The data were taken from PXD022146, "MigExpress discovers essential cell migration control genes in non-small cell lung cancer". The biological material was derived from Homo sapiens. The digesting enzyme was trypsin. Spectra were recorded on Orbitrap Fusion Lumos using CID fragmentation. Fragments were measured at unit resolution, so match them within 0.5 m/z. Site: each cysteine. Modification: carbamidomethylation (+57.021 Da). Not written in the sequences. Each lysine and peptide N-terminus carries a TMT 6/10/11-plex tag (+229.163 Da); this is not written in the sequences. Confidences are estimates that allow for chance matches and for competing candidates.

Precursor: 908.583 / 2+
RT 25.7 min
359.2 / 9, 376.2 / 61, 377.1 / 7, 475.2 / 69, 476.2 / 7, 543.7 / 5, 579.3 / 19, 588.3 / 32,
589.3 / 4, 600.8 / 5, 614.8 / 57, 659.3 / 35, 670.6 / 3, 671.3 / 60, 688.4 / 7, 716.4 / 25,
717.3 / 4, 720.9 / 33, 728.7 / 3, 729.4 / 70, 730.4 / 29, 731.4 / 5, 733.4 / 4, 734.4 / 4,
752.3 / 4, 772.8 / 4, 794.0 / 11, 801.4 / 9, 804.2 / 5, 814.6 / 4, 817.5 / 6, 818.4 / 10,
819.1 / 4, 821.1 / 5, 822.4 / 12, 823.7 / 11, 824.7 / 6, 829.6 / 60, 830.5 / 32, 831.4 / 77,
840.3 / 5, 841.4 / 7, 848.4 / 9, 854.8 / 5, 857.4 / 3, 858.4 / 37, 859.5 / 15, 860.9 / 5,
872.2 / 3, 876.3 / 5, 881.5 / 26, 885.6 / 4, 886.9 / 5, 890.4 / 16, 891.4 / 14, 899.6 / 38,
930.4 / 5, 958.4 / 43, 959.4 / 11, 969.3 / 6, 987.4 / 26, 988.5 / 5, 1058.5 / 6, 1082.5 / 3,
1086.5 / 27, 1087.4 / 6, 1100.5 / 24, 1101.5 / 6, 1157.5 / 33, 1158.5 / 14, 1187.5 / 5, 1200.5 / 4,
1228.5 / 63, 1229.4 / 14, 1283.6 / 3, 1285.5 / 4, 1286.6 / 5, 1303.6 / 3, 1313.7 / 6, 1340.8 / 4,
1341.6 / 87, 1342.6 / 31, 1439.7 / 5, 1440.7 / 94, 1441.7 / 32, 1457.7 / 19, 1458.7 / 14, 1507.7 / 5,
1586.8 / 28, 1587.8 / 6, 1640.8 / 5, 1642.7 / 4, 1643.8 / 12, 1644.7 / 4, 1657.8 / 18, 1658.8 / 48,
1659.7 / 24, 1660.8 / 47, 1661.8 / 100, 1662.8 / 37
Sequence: EKLEQAAIVK
ID confidence: 99%
Elemental formula: C74[13C]12H149N16[15N]3O22 | Calculated mass: 1815.1438 Da | Bond coverage: 9 of 9 | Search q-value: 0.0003 | Taxon: Homo sapiens | Stretches of unproven order: none
Ions assigned: b1+ or y1-NH3+ = 359.2, y1+ = 376.2, y1+ isotope = 377.1, y2+ = 475.2, y2+ isotope = 476.2, b6++ = 579.3, y3+ = 588.3, y3+ isotope = 589.3, b7++ = 614.8, y4+ = 659.3, b8++ = 671.3, a2+ = 688.4, b2+ = 716.4, b2+ isotope = 717.3, b9++ = 720.9, y9++ = 729.4, y5+ = 730.4, y5+ isotope = 731.4, a3+ = 801.4, b3+ = 829.6, b3+ isotope = 830.5, y6-NH3+ = 841.4, y6+ = 858.4, y6+ isotope = 859.5, precursor-H2O++ = 899.6, a4+ = 930.4, b4+ = 958.4, b4+ isotope = 959.4, y7+ = 987.4, y7+ isotope = 988.5, a5+ = 1058.5, y8-H2O+ = 1082.5, b5+ = 1086.5, b5+ isotope = 1087.4, y8+ = 1100.5, y8+ isotope = 1101.5, b6+ = 1157.5, b6+ isotope = 1158.5, b7+ = 1228.5, b7+ isotope = 1229.4, a8+ = 1313.7, b8+ = 1341.6, b8+ isotope = 1342.6, b9+ = 1440.7, b9+ isotope = 1441.7, y9+ = 1457.7, y9+ isotope = 1458.7